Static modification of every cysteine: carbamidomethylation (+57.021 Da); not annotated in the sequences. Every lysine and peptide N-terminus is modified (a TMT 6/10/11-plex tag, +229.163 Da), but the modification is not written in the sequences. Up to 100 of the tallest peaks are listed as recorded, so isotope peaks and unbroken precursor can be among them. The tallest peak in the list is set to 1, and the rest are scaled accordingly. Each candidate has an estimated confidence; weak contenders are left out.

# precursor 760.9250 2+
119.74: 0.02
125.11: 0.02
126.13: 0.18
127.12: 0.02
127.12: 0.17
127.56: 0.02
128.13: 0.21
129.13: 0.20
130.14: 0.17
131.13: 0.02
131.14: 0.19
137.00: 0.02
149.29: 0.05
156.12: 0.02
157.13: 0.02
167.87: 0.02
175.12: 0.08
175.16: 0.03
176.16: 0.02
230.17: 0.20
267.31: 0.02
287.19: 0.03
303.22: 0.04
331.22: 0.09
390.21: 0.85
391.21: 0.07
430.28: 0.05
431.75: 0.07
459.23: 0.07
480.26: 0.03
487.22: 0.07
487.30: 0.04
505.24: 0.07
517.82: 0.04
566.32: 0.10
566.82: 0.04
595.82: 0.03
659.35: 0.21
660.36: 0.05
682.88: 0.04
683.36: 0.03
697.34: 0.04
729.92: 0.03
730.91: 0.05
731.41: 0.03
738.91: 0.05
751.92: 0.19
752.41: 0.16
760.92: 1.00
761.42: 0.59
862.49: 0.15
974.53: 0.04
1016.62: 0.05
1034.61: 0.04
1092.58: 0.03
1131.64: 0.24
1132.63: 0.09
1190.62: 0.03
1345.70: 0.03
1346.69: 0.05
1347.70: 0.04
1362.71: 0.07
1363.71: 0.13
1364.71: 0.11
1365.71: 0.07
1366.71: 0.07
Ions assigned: y1 +R at 175.12 | y4 +GGT at 390.21 | y5 +N(+0.98) at 505.24 | y6 +K at 862.49 | y6++ at 431.75 | y10 at 1190.62 | y10++ at 595.82 | b1 +T at 331.22 | b2 +V at 430.28 | b3 +G at 487.30 | b5 +GD at 659.35 | b6 +K at 1016.62 | b7 +N(+0.98) at 1131.64 | b7++ at 566.32 | y5-H2O at 487.22 | y7-H2O++ at 480.26 | a1 at 303.22 | p-H2O++ at 751.92 | p++ at 760.92 | intact tag at 230.17 | reporter ion at 126.13 | reporter ion at 127.12 | reporter ion at 128.13 | reporter ion at 129.13 | reporter ion at 130.14 | reporter ion at 131.14 | y4 iso1 at 391.21 | b7++ iso1 at 566.82 | b5 iso1 at 660.36 | p-H2O++ iso1 at 752.41 | p++ iso1 at 761.42
Proposed sequence: TVGGDKN(+0.98)GGTR (almost certain, 99%)
Mass error: -0.4 ppm
Explained intensity: 79%
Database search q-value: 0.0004
Source protein: Large ribosomal subunit protein eL6 (Rpl6, P47911)
Species: Mus musculus
Order not fixed by the main ion series: G4-D5, G8-T10

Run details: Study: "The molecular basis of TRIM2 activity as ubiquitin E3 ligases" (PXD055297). Species listed for the study: Homo sapiens and Mus musculus. Sample conditions: method: TMT isobaric labelling, high pH reversed-phase fractionation, nanoLC-MS/MS DDA; fraction: fraction 10. The digesting enzyme was trypsin. Note that fragmentation was by HCD.